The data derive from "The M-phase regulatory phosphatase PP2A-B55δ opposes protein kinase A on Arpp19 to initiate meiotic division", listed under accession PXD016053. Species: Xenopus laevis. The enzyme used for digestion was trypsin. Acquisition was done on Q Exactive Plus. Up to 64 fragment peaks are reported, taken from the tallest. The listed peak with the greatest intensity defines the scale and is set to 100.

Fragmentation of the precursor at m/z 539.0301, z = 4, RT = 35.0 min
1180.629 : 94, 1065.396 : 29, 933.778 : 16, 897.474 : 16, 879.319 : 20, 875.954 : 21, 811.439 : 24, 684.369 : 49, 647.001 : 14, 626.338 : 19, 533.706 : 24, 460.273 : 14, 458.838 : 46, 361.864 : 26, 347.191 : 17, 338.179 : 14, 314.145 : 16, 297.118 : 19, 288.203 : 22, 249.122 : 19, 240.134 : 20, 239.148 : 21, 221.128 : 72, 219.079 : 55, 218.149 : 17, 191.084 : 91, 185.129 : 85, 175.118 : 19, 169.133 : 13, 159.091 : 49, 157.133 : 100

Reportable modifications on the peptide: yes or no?
No, none to report.

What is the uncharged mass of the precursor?
The calculation (m/z − 1.00728) × 4 returns 2152.091 Da.

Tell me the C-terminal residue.
K, that is, lysine.

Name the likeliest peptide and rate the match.
LASMEGQQKPSVNVSHLEAK (almost certain)

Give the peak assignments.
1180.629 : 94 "y(11)", 1065.396 : 29 "?", 933.778 : 16 "?", 897.474 : 16 "y(8)", 879.319 : 20 "?", 875.954 : 21 "y(16) 2+", 811.439 : 24 "y(15) 2+", 684.369 : 49 "y(6)", 647.001 : 14 "?", 626.338 : 19 "?", 533.706 : 24 "?", 460.273 : 14 "y(4)", 458.838 : 46 "?", 361.864 : 26 "y(10) 3+", 347.191 : 17 "y(3)", 338.179 : 14 "int. SHL", 314.145 : 16 "int. GQQ", 297.118 : 19 "?", 288.203 : 22 "?", 249.122 : 19 "?", 240.134 : 20 "?", 239.148 : 21 "?", 221.128 : 72 "?", 219.079 : 55 "int. SM", 218.149 : 17 "y(2)", 191.084 : 91 "int. SM-CO", 185.129 : 85 "b(2)", 175.118 : 19 "?", 169.133 : 13 "?", 159.091 : 49 "?", 157.133 : 100 "a(2)"

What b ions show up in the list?
b2.